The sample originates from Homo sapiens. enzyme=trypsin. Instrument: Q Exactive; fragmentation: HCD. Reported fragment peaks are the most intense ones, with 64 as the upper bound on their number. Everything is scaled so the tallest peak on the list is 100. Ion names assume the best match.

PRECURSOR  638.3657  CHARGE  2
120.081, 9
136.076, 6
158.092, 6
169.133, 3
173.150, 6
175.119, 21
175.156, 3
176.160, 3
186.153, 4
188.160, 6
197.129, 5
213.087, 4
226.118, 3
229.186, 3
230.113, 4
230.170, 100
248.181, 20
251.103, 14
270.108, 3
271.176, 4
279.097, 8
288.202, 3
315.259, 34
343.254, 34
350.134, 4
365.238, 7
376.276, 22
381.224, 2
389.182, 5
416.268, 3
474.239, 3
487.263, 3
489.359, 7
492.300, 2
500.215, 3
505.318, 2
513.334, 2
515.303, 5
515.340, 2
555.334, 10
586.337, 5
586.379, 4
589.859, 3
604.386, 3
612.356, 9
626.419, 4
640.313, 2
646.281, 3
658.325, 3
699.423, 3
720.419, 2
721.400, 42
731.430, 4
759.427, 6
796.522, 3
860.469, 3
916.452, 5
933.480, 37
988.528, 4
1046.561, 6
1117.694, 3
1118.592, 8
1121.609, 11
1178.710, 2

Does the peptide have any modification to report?
Yes, it bears a TMT 6/10/11-plex tag on the N-terminus.

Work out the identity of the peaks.
175.12: y1
288.20: y2
721.40: y6
933.48: y8
343.25: b1
555.33: b3
612.36: b4
759.43: b5
860.47: b6
988.53: b7
158.09: y1-NH3
271.18: y2-NH3
916.45: y8-NH3
315.26: a1
731.43: a5
213.09: internal-PD
230.11: internal-TQ
270.11: internal-PDG
646.28: internal-PDGFTQ
120.08: imm. F
230.17: cleaved tag

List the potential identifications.
1) (+229.16)-LPDGFTQLR	99%

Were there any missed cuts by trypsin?
Missed sites: 0.

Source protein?
Protein scribble homolog (SCRIB, Q14160), residues 120 to 128.

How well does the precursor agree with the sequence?
The calculated m/z comes out at 638.3666, for an error of -1.4 ppm.